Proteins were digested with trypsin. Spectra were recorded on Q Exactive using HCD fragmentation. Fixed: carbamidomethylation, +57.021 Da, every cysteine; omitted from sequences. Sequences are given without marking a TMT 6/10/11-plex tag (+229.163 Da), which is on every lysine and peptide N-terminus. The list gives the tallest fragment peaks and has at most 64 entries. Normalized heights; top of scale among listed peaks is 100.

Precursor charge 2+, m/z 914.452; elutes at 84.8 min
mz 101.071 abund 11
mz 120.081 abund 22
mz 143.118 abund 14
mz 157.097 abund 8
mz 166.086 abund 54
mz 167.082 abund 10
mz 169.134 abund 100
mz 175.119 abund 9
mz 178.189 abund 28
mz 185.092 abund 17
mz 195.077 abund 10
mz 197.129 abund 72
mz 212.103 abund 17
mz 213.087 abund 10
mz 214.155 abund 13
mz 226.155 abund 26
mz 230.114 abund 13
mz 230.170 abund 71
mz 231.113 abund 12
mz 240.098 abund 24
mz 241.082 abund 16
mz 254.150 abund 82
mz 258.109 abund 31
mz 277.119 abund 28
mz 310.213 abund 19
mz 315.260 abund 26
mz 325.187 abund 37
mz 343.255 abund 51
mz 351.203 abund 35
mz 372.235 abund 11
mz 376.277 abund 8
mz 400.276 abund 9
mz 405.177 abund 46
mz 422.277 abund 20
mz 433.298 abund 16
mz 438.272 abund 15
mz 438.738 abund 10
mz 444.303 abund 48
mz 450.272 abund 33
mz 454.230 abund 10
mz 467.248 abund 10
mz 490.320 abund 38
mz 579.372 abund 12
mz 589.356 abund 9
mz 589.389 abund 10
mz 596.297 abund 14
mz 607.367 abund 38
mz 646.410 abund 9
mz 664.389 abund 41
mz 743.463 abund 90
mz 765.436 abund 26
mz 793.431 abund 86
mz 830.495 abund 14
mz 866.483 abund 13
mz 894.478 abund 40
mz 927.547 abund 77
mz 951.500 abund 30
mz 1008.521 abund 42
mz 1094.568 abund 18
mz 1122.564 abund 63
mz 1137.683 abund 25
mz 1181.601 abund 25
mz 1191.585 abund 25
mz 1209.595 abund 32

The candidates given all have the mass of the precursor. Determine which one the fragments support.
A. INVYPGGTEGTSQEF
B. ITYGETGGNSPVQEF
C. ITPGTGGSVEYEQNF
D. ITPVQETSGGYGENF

ITYGETGGNSPVQEF, candidate B.

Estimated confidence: 0.99
Matched peaks: 101.071 [imm Q]; 120.081 [imm F]; 166.086 [y1+]; 230.170 [cleaved tag]; 277.119 [y2-H2O+]; 315.260 [a1+]; 325.187 [PVQ internal]; 343.255 [b1+]; 405.177 [y3-H2O+]; 444.303 [b2+]; 454.230 [PVQE internal]; 579.372 [a3+]; 589.356 [b3-H2O+]; 607.367 [b3+]; 664.389 [b4+]; 765.436 [a5+]; 793.431 [b5+]; 866.483 [a6+]; 894.478 [b6+]; 951.500 [b7+]; 1008.521 [b8+]; 1094.568 [a9+]; 1122.564 [b9+]; 1181.601 [a10+]; 1191.585 [b10-H2O+]; 1209.595 [b10+]